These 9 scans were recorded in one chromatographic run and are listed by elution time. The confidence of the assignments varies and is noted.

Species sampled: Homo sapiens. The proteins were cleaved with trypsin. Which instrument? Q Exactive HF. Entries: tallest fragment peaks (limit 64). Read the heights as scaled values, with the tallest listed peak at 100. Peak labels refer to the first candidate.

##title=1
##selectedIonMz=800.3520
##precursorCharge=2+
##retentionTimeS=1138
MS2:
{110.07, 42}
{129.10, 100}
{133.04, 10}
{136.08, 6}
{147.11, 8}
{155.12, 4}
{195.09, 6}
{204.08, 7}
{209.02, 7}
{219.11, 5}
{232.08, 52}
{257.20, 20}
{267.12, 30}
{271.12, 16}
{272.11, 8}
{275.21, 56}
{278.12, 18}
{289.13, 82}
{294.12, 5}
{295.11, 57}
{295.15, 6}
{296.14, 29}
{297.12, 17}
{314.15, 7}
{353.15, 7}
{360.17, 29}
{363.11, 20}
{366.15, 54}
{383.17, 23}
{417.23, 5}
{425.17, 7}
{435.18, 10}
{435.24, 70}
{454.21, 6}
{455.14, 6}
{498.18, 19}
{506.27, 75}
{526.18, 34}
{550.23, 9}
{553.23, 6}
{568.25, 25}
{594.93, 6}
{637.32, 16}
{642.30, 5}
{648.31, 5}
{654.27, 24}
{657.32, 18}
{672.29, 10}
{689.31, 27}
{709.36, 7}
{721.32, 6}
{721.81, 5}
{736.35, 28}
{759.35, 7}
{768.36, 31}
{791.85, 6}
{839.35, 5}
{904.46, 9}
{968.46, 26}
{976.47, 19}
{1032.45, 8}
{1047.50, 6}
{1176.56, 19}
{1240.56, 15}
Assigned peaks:
129.10,y1-H2O
110.07,Imm-H
768.36,parent-CH4SO++
296.14,b3
736.35,b8
968.46,y10-CH4SO
568.25,b6
278.12,b3-H2O
550.23,b6-H2O
1032.45,y10
147.11,y1
353.15,b4
721.32,y14++
791.85,parent-NH3++
454.21,b5
642.30,y6-CH4SO
Ranked matches:
1. SAHGTNPASAHM(+15.99)AGM(+15.99)K [90%]
Modified residues: oxidation on M12 and oxidation on M15; Chemical formula: C63H102N22O23S2; Theoretical neutral mass: 1598.6930 Da; Error: -2.2 ppm; Explained intensity: 27%

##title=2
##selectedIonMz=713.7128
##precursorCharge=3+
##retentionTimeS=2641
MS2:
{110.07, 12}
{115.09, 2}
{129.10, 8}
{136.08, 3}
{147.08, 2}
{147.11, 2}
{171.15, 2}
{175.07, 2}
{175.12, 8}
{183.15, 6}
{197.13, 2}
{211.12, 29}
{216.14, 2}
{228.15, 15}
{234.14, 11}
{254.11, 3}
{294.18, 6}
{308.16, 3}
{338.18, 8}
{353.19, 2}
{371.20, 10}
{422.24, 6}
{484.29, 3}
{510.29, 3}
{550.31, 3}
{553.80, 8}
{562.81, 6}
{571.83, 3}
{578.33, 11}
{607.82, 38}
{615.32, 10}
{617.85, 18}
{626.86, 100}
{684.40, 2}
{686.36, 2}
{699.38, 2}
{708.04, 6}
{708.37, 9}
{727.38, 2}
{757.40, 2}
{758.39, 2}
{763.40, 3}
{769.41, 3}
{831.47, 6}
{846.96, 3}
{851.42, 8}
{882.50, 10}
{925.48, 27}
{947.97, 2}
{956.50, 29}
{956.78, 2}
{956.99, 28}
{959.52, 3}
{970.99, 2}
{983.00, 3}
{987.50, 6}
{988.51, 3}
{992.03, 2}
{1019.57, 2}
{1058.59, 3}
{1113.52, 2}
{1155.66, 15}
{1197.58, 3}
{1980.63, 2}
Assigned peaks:
607.82,b10++
956.50,y18++
211.12,b2-NH3
925.48,y10
228.15,b2
615.32,y6
708.37,parent-NH3+++ isotope
851.42,y16++
175.12,y1
708.04,parent-NH3+++
769.41,b6-H2O
846.96,b16++
550.31,b9++
983.00,b19++
308.16,y6++
136.08,Imm-Y
727.38,b13++
686.36,y7
757.40,y8
947.97,y18-NH3++
758.39,y15++
Ranked matches:
1. ARPIWYVGRDPAAAPATGNR [99%]
Modified residues: none; Chemical formula: C95H147N31O26; Theoretical neutral mass: 2138.1134 Da; Error: +1.5 ppm; Explained intensity: 38%

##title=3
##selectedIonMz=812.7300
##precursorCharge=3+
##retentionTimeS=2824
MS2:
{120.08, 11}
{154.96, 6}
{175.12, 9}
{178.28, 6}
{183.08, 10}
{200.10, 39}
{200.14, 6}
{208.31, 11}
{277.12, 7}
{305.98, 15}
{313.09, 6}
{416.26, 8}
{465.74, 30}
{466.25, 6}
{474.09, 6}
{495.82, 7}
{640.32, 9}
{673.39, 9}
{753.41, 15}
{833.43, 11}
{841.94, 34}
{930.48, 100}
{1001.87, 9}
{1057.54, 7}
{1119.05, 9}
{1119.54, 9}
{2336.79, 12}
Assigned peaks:
930.48,y8
200.10,b2
841.94,y15++
465.74,y8++
833.43,y7
120.08,Imm-F
183.08,b2-NH3
175.12,y1
640.32,int PAKDDL
673.39,y6
1119.05,y19++
416.26,y4
277.12,int FE
200.14,int AK
Ranked matches:
1. AQFEYDPAKDDLIPC(+57.02)KEAGIR [90%]
Modified residues: carbamidomethylation on C15; Chemical formula: C107H166N28O35S; Theoretical neutral mass: 2435.1791 Da; Error: -4.5 ppm; Explained intensity: 72%

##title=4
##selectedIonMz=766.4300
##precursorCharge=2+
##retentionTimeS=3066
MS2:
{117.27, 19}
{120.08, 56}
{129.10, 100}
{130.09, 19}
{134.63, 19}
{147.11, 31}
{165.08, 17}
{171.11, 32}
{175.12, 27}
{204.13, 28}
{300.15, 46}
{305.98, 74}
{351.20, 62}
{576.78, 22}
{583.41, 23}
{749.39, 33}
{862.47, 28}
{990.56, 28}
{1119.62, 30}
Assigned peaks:
120.08,Imm-F
300.15,b3
749.39,y6
171.11,b2
1119.62,y9
990.56,y8
862.47,y7
175.12,y1
Ranked matches:
1. VAELEKINAEFLR [99%]
Modified residues: none; Chemical formula: C69H114N18O21; Theoretical neutral mass: 1530.8406 Da; Error: +3.2 ppm; Explained intensity: 40%

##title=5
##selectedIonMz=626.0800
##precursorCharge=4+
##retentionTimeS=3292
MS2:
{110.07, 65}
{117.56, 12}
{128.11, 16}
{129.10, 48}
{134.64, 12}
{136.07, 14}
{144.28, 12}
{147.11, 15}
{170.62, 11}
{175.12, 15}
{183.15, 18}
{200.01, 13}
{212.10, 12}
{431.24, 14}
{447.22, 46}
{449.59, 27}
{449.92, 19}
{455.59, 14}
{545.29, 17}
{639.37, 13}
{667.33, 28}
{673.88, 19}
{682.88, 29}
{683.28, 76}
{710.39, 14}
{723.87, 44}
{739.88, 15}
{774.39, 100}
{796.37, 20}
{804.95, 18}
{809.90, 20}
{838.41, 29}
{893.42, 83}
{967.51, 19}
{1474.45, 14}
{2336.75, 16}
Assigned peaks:
893.42,y8
683.28,y6
110.07,Imm-H
129.10,y1-H2O
447.22,y8++
682.88,b12++
796.37,y7
673.88,b12-H2O++
804.95,b14++
147.11,y1
739.88,b13-NH3++
710.39,b6-H2O
455.59,b12+++
639.37,b11++
Ranked matches:
1. KLENKDISLVHSMIPLGSC(+57.02)TMK [90%]
Modified residues: carbamidomethylation on C19; Chemical formula: C107H185N29O33S3; Theoretical neutral mass: 2500.2852 Da; Error: +2.3 ppm; Explained intensity: 50%

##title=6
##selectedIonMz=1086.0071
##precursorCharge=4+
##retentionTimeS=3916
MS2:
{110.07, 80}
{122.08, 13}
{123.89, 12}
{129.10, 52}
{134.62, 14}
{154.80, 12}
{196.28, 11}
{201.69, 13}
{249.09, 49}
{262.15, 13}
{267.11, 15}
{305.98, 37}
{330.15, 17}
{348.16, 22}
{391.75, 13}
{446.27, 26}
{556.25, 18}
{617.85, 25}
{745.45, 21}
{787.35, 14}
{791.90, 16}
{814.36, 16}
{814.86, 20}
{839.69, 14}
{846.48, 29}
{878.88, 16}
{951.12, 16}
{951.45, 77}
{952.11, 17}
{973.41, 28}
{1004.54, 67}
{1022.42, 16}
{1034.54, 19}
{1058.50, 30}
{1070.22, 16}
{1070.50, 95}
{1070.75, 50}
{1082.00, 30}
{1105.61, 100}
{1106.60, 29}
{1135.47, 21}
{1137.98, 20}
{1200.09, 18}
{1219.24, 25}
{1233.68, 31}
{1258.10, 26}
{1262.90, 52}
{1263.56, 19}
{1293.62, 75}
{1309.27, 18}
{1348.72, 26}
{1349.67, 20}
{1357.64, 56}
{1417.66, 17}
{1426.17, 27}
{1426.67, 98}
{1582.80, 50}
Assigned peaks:
1105.61,y10
110.07,Imm-H
1004.54,y9
1357.64,y25++
1582.80,y14
249.09,b2
1233.68,y11
846.48,y7
1426.17,y26++
1348.72,y12
446.27,y4
348.16,b3
1135.47,b9
814.86,b13++ isotope
1034.54,y19++
1200.09,y22++
556.25,b5
330.15,b3-H2O
1417.66,y26-NH3++
878.88,b14++
1022.42,b17++
791.90,y14++
814.36,b13++
951.12,y26+++
267.11,int HE
262.15,y2
Ranked matches:
1. M(+15.99)TVAHMWFDNQIHEADTTENQSGVSFDKTSATWLALSR [90%]
Modified residues: oxidation on M1; Chemical formula: C188H282N52O63S2; Theoretical neutral mass: 4339.9903 Da; Error: +2.1 ppm; Explained intensity: 45%

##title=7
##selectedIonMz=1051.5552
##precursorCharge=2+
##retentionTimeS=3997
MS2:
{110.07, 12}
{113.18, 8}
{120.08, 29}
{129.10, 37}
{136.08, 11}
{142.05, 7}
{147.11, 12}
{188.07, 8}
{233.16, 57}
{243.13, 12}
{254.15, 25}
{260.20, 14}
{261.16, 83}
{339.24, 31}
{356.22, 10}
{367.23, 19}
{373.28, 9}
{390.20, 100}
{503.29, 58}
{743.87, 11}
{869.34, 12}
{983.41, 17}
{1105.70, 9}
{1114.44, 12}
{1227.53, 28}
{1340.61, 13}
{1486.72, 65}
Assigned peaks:
390.20,b3
261.16,b2
1486.72,y12
503.29,b4
233.16,a2
129.10,y1-H2O
339.24,int LPK
120.08,Imm-F
260.20,y2
243.13,int LE
147.11,y1
743.87,y12++
136.08,Imm-Y
356.22,int LEL
373.28,y3
Ranked matches:
1. FLELLPKDSDYYNMLLK [90%]
Modified residues: none; Chemical formula: C99H152N20O28S; Theoretical neutral mass: 2101.0806 Da; Error: +7.3 ppm; Explained intensity: 76%

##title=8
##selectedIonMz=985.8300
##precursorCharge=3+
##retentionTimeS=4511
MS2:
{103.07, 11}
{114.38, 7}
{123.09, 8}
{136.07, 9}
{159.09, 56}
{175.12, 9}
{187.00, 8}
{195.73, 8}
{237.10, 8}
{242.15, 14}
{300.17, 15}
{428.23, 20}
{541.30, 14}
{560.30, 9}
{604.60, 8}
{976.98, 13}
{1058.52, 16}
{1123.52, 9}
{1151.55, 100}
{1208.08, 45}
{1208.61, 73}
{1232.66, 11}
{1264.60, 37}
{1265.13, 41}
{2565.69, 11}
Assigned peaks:
1151.55,y19++
159.09,Imm-W
1208.08,y20++
1264.60,y21++
428.23,b4
1058.52,y17++
300.17,int LW
242.15,b3
541.30,b5
976.98,y16++
1232.66,y10
175.12,y1
136.07,Imm-Y
560.30,y9++
Ranked matches:
1. GALWILGEYC(+57.02)STKEDIQSVMTEIRR [90%]
Modified residues: carbamidomethylation on C10; Chemical formula: C128H207N35O41S2; Theoretical neutral mass: 2954.4630 Da; Error: +1.7 ppm; Explained intensity: 66%

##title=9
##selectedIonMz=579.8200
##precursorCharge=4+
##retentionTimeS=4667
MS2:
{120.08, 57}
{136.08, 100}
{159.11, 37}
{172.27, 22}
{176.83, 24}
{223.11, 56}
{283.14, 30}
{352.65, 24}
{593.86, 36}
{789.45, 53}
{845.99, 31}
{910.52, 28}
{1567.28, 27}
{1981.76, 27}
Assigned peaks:
136.08,Imm-Y
120.08,Imm-F
789.45,y7
159.11,a2
593.86,y10++
845.99,y14++
910.52,y15++
Ranked matches:
1. VSYFEIYLDKIRDLLDVSK [60%]